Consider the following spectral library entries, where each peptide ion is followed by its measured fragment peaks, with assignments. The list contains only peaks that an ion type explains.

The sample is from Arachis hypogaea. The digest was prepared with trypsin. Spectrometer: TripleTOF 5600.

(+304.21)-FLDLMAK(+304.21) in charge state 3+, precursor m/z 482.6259
104.053 = 9 = imm. M
305.214 = 19 = intact tag
424.288 = 11 = a1
451.316 = 25 = y1
452.281 = 50 = b1
522.355 = 28 = y2
565.369 = 8 = b2
653.399 = 6 = y3
680.391 = 100 = b3
765.484 = 3 = a4
793.479 = 17 = b4
Confidence: confident

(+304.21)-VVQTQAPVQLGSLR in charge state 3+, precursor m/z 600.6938
101.071 = 5 = imm. Q
169.134 = 14 = internal PV-CO
175.120 = 7 = y1
197.130 = 7 = internal PV
212.104 = 8 = internal QT-H2O
228.136 = 7 = internal VQ
230.115 = 8 = internal QT
271.179 = 2 = y2-NH3
305.212 = 9 = intact tag
325.190 = 12 = internal PVQ
375.240 = 2 = y3
376.287 = 7 = a1
404.280 = 73 = b1
415.236 = 2 = y4-NH3
432.260 = 16 = y4
475.357 = 4 = a2
503.348 = 46 = b2
528.319 = 3 = y5-NH3
545.343 = 15 = y5
631.409 = 32 = b3
655.393 = 2 = y6-H2O
656.378 = 6 = y6-NH3
673.402 = 28 = y6
714.447 = 8 = b4-H2O
732.459 = 12 = b4
772.473 = 10 = y7
842.502 = 4 = b5-H2O
860.515 = 9 = b5
869.525 = 100 = y8
913.534 = 2 = b6-H2O
931.549 = 5 = b6
940.558 = 2 = y9
1051.598 = 2 = y10-NH3
1068.619 = 4 = y10
1169.655 = 3 = y11
Confidence: confident

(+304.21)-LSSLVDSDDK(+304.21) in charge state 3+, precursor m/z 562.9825
305.214 = 21 = intact tag
418.293 = 78 = b1
451.322 = 100 = y1
487.315 = 45 = b2-H2O
505.338 = 28 = b2
566.348 = 30 = y2
574.342 = 57 = b3-H2O
592.361 = 66 = b3
677.449 = 15 = a4
681.373 = 22 = y3
687.427 = 20 = b4-H2O
705.439 = 48 = b4
768.393 = 14 = y4
883.434 = 18 = y5
919.533 = 12 = b6
Confidence: confident

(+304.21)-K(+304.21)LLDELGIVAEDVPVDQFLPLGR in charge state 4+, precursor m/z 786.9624
169.135 = 21 = internal VP-CO
175.120 = 7 = y1
183.150 = 5 = internal LP-CO
197.131 = 8 = internal VP
201.088 = 5 = internal AE
211.146 = 5 = internal LP
215.115 = 4 = y2-NH3
232.141 = 5 = y2
244.095 = 8 = internal DQ
245.080 = 4 = internal DE
312.155 = 12 = internal DVP
316.116 = 8 = internal AED
391.163 = 5 = internal DQF
415.186 = 4 = internal DELG
425.254 = 13 = y4-NH3
425.805 = 5 = b2²⁺
442.281 = 42 = y4
555.363 = 19 = y5
587.287 = 5 = internal PVDQF
702.438 = 11 = y6
737.512 = 6 = b1
830.494 = 16 = y7
945.529 = 22 = y8
963.686 = 6 = b3
1044.587 = 8 = y9
1078.708 = 36 = b4
1141.639 = 4 = y10
1207.752 = 30 = b5
1320.827 = 16 = b6
1377.860 = 100 = b7
1462.946 = 8 = a8
1490.943 = 39 = b8
1590.002 = 16 = b9
1905.124 = 23 = b12
Confidence: confident

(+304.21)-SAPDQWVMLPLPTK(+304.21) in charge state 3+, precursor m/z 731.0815
159.093 = 100 = imm. W
451.319 = 97 = y1
463.287 = 22 = b2
649.425 = 28 = y3
803.429 = 64 = b5
859.563 = 68 = y5
989.501 = 29 = b6
1088.583 = 35 = b7
Confidence: confident